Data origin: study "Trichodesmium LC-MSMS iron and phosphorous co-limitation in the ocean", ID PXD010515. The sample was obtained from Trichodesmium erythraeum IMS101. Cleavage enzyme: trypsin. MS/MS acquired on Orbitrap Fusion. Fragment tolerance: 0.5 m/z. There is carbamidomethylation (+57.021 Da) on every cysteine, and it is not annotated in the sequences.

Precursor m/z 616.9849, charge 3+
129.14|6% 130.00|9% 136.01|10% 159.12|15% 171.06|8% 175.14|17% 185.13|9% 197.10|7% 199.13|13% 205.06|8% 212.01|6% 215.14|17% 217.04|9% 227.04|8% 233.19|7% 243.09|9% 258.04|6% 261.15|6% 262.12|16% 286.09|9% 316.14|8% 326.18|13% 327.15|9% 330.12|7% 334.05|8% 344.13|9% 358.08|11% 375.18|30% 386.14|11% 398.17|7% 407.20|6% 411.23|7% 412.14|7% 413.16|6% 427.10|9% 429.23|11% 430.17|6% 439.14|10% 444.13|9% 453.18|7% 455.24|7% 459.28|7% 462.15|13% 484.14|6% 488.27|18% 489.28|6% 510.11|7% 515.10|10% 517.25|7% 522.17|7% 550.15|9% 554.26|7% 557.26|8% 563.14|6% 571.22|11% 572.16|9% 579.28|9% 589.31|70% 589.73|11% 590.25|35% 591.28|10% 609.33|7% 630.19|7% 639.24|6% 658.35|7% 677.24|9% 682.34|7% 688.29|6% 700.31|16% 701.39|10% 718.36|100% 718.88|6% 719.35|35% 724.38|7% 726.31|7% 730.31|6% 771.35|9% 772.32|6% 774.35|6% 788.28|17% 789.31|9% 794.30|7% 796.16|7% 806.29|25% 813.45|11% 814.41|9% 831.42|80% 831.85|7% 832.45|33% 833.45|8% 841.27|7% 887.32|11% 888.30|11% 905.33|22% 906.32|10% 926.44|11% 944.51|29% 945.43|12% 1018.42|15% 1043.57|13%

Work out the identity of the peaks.
175.14: y1+ +R, 262.12: y2+ +S, 375.18: y3+ +L, 488.27: y4+ +L, 589.31: y5+ +T, 718.36: y6+ +E, 831.42: y7+ +L, 944.51: y8+ +I, 1043.57: y9+ +V, 205.06: b2+ +GM[+15.9949], 334.05: b3+ +E, 462.15: b4+ +Q, 677.24: b6+ +QS, 806.29: b7+ +E, 905.33: b8+ +V, 453.18: b8++, 1018.42: b9+ +I, 813.45: y7-H2O+, 788.28: b7-H2O+, 557.26: b10-H2O++, 444.13: b4-H2O+ or b8-H2O++, 887.32: b8-H2O+ or y15-H2O++, 489.28: y4+ M+1, 789.31: b7-H2O+ M+1, 906.32: b8+ M+1, 945.43: y8+ M+1

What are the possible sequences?
GM[+15.9949]EQQSEVILETLLSR
Reliability: 0.99

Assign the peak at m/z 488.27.
Peak m/z 488.27 -> y4+: the last 4 residues (LLSR), charge 1+.